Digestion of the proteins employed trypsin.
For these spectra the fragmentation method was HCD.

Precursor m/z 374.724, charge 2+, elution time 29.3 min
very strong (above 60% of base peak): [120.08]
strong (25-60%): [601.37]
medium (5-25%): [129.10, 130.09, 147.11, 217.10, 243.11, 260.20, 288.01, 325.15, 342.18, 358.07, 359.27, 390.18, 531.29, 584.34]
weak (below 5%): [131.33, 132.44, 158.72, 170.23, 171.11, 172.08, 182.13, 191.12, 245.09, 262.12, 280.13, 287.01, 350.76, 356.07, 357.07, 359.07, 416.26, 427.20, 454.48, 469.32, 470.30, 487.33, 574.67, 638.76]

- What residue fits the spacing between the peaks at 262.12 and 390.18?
  They sit 128.06 apart, and that matches glutamine (Q) (residue mass 128.06).

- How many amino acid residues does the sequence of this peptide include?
  Residue count: 6.

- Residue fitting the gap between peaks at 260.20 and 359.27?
  For a gap of 99.07, the match is valine (V), with residue mass 99.07.

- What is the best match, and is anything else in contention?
  FNQVLK
Probability correct: 99%
Other candidates: nothing close

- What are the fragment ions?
  120.08 is imm. F, 129.10 is y1-H2O, 130.09 is y1-NH3, 147.11 is y1, 243.11 is internal-NQ, 245.09 is b2-NH3, 260.20 is y2, 262.12 is b2, 342.18 is internal-NQV, 359.27 is y3, 390.18 is b3, 469.32 is y4-H2O, 470.30 is y4-NH3, 487.33 is y4, 584.34 is y5-NH3, 601.37 is y5

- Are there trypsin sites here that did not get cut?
  No site was missed.

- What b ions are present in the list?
  b2 and b3.

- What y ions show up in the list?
  y1, y2, y3, y4 and y5.